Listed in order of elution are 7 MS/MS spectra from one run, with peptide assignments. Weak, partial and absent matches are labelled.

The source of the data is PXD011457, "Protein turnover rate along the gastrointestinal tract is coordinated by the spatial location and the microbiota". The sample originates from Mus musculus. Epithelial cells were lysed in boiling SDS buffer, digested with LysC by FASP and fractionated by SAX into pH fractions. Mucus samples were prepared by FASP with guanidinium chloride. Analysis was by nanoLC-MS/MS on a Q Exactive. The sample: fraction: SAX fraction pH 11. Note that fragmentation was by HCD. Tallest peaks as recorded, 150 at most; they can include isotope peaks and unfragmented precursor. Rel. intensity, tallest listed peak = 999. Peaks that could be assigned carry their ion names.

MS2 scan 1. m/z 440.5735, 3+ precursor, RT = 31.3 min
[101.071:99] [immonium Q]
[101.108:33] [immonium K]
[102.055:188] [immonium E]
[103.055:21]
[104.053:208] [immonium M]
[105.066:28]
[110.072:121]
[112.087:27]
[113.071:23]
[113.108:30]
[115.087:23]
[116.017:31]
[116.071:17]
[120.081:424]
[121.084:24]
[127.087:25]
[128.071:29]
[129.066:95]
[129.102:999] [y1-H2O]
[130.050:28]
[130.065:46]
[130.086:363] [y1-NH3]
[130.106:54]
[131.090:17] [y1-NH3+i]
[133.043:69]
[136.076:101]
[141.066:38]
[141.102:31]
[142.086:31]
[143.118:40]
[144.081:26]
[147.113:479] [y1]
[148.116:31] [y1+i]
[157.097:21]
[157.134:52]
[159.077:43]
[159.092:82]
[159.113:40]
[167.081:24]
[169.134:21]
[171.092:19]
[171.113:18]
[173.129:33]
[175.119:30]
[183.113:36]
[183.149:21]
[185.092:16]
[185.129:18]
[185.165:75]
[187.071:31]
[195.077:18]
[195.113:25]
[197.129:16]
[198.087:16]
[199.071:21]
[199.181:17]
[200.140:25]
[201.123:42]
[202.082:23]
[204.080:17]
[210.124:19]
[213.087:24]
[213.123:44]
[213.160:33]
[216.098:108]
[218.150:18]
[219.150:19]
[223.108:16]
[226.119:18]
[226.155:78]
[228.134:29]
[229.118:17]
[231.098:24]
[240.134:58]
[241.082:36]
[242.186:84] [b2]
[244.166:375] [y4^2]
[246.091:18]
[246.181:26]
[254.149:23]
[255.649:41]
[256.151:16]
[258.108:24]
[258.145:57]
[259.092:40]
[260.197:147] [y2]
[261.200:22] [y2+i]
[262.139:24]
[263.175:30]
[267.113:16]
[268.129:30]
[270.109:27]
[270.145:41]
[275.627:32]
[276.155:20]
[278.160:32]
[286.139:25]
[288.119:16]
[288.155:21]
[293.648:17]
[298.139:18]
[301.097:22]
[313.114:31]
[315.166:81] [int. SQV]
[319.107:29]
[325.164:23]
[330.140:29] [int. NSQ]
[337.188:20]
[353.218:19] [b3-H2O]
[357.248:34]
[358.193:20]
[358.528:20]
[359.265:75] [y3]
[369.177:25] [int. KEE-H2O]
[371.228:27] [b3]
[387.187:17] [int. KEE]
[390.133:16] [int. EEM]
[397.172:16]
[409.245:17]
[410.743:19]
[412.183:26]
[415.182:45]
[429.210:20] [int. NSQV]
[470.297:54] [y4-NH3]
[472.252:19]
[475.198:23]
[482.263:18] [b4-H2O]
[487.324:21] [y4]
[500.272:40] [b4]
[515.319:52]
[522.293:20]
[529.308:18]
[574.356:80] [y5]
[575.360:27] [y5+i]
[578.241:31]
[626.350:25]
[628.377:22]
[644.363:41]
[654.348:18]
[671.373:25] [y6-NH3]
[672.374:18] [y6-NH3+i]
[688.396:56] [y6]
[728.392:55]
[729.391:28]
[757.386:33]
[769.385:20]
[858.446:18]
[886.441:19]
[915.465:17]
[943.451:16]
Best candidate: LKEEMNSQVIK at M+1
Match confidence: secure, 99%

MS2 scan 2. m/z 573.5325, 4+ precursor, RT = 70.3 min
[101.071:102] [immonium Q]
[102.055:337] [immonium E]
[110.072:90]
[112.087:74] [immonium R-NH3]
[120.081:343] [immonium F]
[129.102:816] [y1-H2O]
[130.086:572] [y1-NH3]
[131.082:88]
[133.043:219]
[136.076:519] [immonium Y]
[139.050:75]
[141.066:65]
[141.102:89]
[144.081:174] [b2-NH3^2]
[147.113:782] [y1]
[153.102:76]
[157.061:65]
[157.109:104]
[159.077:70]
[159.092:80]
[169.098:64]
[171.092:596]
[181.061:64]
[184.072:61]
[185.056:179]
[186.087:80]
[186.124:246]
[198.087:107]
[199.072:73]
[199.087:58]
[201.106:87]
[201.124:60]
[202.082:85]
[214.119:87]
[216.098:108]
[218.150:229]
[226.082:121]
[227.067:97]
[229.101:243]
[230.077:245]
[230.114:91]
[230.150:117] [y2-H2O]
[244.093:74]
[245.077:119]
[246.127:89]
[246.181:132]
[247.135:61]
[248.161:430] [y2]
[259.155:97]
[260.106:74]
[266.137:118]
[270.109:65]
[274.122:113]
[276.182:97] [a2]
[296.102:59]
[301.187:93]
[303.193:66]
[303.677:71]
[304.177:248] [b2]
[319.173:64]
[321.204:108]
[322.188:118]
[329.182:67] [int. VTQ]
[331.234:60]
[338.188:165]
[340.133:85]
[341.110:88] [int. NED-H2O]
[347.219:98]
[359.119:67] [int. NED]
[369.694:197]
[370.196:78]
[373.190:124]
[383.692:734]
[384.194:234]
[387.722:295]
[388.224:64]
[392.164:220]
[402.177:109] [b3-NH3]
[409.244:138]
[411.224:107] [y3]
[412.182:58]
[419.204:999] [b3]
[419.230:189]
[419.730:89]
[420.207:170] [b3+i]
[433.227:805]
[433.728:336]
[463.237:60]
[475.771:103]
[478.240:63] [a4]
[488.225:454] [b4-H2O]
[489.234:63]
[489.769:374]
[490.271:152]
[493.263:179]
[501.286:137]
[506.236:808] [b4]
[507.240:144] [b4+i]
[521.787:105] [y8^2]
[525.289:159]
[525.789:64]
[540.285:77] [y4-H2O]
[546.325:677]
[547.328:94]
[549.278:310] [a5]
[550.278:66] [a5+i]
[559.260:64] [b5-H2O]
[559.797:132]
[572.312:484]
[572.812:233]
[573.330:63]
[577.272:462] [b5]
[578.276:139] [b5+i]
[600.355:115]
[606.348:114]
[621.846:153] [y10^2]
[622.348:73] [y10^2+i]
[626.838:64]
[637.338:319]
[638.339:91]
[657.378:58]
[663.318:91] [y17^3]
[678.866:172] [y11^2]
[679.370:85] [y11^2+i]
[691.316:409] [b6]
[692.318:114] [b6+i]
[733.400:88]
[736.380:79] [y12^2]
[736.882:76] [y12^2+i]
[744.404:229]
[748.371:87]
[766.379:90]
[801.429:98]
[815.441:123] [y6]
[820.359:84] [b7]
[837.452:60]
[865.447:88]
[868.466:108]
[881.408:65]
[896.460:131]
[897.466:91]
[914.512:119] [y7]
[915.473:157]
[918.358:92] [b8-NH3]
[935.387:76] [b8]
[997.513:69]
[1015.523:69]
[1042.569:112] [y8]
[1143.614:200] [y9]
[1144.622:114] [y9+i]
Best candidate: RFN[+0.9840]SANEDNVTQVRTFYTK
Match confidence: secure, 99%

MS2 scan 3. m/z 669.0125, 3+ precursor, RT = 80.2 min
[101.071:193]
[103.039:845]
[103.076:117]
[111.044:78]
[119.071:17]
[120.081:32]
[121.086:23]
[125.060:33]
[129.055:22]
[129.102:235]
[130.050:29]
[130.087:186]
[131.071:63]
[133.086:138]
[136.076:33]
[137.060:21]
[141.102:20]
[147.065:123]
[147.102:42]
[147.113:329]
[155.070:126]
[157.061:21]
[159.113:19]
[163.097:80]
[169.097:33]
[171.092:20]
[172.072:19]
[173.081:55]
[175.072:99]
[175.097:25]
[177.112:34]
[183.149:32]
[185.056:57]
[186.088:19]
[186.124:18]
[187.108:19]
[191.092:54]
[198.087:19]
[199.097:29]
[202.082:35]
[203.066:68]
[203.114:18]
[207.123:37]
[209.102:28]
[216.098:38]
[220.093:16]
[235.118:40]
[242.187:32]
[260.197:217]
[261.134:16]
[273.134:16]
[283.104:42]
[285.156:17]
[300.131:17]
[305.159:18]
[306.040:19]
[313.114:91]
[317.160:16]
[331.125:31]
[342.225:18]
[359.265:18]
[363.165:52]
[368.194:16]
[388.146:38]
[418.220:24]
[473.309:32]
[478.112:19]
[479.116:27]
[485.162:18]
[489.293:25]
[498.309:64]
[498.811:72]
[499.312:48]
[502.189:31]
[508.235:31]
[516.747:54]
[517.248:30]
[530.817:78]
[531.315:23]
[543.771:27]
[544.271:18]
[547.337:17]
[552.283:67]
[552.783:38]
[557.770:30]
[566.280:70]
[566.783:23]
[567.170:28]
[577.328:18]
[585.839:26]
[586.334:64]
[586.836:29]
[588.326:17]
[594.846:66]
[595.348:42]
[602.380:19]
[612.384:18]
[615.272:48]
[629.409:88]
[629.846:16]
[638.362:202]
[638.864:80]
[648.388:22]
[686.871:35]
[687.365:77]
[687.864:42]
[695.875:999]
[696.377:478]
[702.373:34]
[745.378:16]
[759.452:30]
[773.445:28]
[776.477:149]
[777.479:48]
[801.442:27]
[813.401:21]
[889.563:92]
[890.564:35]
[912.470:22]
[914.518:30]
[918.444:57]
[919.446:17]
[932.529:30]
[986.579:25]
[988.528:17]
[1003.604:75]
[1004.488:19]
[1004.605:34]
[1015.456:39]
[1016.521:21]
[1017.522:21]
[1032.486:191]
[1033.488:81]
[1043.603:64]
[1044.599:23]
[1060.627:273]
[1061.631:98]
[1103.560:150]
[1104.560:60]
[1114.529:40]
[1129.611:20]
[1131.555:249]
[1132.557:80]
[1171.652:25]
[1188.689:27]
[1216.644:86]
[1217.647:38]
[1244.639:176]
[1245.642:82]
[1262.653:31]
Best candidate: none found

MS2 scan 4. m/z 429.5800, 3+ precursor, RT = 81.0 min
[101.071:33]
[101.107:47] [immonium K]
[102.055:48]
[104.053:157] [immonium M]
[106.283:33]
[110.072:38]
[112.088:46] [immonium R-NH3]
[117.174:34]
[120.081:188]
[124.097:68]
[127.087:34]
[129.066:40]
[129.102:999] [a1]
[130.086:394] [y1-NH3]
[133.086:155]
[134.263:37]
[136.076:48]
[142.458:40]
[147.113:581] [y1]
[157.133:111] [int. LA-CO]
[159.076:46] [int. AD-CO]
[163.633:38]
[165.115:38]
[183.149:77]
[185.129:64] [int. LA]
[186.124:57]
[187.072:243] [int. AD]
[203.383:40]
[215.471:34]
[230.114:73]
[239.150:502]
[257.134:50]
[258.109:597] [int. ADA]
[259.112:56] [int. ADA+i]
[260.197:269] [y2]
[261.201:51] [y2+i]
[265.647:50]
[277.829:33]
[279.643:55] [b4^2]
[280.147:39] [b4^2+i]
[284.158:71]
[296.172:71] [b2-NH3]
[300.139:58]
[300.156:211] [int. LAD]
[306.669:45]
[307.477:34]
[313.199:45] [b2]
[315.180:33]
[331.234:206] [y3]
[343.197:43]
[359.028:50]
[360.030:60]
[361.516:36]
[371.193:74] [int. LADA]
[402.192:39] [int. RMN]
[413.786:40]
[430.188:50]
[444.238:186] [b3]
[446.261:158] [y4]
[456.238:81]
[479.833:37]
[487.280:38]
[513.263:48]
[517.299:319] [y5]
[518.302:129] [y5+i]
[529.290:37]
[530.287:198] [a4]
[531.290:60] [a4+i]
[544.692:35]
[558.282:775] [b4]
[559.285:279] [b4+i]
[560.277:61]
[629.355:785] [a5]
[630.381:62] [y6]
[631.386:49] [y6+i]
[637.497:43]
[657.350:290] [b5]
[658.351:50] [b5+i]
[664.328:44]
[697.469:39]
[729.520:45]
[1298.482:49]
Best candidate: [+57.0215]-VRMNVLADALK
Match confidence: favoured, 70%
Runners-up: something else - outside chance, 30%

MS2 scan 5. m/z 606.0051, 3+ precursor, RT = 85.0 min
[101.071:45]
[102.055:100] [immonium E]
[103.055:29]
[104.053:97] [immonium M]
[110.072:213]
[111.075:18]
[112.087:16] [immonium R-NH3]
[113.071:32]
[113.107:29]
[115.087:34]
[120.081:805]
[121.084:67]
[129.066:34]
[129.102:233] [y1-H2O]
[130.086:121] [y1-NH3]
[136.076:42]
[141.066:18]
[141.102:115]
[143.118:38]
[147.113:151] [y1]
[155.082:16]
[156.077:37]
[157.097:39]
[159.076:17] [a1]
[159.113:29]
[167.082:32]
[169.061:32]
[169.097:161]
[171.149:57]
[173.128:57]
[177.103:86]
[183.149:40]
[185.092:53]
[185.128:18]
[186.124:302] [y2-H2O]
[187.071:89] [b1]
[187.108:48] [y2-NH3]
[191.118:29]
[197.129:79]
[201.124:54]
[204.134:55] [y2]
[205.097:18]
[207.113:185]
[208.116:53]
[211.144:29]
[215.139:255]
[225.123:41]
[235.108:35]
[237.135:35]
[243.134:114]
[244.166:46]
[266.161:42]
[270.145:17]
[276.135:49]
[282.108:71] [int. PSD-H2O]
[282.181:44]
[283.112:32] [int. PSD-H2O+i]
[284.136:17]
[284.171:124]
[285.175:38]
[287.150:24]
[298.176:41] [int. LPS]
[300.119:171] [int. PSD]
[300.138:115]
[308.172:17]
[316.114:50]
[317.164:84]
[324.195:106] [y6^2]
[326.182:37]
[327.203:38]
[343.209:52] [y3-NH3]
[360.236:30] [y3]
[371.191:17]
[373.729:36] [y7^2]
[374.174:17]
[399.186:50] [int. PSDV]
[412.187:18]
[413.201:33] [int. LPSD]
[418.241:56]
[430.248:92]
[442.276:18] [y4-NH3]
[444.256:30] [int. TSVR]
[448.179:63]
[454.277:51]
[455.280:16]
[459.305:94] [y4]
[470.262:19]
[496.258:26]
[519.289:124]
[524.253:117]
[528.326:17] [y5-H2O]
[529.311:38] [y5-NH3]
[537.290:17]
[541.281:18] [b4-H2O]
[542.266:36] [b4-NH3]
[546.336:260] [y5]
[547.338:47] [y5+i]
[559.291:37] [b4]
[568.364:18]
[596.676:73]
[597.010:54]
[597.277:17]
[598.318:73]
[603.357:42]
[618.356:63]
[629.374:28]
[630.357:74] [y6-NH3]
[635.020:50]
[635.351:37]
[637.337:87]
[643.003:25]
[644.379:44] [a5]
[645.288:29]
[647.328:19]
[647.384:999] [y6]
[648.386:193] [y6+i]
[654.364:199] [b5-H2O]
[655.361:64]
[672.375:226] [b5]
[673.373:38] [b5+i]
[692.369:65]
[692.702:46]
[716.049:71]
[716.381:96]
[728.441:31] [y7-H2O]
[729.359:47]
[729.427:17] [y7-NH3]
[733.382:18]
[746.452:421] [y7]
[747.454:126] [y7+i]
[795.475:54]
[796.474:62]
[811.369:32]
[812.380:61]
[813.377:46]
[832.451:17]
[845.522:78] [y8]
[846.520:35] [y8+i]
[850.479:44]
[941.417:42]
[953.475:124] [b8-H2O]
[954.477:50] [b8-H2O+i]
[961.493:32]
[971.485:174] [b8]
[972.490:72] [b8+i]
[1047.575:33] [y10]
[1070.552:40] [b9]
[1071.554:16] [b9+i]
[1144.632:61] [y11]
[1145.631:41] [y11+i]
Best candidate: [+57.0215]-ELMKLPSDVVTSVRGK
Match confidence: outside chance, 30%
Runners-up: ELMK[+57.0215]LPSDVVTSVRGK - outside chance, 30%; ELM[+57.0215]KLPSDVVTSVRGK - outside chance, 10%; something else - outside chance, 30%
The fragments leave the site open.

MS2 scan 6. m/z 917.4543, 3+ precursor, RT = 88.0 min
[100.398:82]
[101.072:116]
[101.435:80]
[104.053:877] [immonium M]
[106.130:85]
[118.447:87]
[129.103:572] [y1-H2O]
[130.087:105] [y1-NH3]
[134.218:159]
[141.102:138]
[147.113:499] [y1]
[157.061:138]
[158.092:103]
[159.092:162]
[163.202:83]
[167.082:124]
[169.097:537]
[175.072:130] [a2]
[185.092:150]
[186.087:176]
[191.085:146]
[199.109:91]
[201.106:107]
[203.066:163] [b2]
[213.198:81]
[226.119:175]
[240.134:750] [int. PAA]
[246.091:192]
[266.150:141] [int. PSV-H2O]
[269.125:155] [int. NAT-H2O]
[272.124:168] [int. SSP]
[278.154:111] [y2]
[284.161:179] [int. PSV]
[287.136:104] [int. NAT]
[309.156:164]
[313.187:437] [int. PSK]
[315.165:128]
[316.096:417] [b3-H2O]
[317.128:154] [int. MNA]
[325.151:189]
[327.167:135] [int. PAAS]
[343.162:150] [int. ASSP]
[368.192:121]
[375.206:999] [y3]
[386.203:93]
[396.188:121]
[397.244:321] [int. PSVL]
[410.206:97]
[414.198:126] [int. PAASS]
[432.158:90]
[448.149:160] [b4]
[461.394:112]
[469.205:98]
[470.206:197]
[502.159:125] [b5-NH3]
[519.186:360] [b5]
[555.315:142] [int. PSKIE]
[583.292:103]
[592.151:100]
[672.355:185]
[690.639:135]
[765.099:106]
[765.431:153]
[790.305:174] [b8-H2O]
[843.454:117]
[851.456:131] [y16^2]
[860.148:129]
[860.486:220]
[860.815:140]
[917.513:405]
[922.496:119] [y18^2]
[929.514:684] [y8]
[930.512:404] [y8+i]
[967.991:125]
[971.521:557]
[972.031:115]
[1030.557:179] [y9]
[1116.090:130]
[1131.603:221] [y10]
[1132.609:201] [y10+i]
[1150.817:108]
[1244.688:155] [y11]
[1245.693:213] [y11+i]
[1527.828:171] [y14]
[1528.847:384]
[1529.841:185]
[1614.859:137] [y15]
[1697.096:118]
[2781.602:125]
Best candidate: DSMNATSTPAASSPSVLTTPSKIEPMK at M+2
Match confidence: secure, 99%

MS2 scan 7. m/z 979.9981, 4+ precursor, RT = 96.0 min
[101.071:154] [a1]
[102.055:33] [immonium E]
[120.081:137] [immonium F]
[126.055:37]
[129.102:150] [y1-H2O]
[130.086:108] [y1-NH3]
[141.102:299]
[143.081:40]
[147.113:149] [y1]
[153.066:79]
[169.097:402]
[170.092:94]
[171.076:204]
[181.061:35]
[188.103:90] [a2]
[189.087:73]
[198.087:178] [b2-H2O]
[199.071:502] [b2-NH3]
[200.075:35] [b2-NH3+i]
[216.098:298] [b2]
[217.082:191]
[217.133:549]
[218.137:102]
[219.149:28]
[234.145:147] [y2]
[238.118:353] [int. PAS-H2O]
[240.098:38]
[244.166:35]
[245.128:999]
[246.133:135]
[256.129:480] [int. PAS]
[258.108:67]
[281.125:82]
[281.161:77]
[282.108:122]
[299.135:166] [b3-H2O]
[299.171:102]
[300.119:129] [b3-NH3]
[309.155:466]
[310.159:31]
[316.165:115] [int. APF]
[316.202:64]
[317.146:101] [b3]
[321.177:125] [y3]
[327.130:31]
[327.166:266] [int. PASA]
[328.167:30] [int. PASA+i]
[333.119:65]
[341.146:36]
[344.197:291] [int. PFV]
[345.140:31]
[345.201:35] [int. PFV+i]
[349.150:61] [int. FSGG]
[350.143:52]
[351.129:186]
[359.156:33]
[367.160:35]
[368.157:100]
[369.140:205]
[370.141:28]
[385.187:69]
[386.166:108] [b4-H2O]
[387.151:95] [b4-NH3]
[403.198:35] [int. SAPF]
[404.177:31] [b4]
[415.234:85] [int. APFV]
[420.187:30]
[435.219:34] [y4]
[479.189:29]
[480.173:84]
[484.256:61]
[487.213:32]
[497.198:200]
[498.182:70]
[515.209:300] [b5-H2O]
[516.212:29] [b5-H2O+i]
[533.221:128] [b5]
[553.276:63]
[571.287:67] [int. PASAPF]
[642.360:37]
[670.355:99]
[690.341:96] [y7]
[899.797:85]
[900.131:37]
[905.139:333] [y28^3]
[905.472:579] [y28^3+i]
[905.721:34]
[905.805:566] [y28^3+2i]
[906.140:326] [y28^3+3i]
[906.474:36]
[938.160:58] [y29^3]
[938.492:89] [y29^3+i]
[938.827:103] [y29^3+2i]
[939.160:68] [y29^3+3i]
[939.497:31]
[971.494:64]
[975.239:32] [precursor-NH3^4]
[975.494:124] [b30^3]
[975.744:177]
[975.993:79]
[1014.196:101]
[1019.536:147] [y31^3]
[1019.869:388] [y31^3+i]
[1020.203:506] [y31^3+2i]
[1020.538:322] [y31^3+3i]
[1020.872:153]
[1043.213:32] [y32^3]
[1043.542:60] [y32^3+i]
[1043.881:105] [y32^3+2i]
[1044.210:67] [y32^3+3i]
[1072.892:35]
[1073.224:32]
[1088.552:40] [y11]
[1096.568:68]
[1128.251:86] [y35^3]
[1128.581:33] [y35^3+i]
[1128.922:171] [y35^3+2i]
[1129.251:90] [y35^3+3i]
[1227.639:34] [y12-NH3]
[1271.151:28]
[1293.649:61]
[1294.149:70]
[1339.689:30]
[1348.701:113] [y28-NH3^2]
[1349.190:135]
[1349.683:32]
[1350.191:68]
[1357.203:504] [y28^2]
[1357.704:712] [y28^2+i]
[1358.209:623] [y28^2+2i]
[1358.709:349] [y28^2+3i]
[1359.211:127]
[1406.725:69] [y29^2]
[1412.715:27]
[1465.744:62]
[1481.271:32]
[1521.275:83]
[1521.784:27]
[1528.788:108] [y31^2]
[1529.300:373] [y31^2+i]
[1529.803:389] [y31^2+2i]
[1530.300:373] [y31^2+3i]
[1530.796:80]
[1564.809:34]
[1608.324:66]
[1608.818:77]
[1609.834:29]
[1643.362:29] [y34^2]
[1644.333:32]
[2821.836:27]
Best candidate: QSTSEPASAPFVPFSGGGQRLGGPSASLRPLTSPSANSSK at M+2
Match confidence: probable, 90%